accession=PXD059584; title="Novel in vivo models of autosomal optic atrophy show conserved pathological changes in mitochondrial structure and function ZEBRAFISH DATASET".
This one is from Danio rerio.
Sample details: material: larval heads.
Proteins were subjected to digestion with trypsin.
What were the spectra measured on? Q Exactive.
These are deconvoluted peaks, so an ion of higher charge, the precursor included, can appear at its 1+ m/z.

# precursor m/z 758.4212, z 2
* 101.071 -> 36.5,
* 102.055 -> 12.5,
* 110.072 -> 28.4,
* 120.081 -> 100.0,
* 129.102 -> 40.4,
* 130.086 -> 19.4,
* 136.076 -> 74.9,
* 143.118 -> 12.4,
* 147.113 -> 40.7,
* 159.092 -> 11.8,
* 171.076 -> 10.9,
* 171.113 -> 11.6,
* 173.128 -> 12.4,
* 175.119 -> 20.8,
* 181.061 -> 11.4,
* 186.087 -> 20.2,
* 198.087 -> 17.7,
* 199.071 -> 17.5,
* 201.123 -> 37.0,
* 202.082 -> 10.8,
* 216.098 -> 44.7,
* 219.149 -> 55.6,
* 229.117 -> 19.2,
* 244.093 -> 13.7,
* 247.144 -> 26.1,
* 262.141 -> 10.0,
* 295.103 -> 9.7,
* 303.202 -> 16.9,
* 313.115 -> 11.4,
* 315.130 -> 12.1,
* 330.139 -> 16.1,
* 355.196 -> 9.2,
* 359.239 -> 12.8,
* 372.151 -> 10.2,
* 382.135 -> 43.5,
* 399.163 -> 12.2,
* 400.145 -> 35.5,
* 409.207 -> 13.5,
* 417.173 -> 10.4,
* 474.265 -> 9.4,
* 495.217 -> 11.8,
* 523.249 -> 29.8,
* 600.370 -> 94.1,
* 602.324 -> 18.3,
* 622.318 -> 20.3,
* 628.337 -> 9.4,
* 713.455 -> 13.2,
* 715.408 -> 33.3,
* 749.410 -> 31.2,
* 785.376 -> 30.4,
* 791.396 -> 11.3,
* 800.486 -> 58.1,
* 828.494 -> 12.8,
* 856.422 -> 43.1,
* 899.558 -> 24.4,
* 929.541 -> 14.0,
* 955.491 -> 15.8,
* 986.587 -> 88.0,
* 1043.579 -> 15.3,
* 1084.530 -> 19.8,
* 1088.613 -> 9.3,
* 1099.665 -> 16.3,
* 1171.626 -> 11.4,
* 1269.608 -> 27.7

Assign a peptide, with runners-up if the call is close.
QSNSLSVSLPSLGVK [99%]

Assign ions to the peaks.
y6 (600.370), y10 (986.587), y8 (800.486), b2 (216.098), y1 (147.113), y1-H2O (129.102), a1 (101.071), b4-NH3 (400.145), p-H2O^2 (749.410), b8-H2O (785.376), y9 (899.558), y1-NH3 (130.086), b2-H2O (198.087), b2-NH3 (199.071), y3 (303.202), y11 (1099.665), b3 (330.139), y7 (713.455), b4-H2O (399.163), b3-NH3 (313.115), b4 (417.173), int(PSLG) (355.196)

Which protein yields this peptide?
Serpin peptidase inhibitor, clade A (Alpha-1 antiproteinase, antitrypsin), member 10a precursor (serpina10a, A4IG87), residues 293 to 307.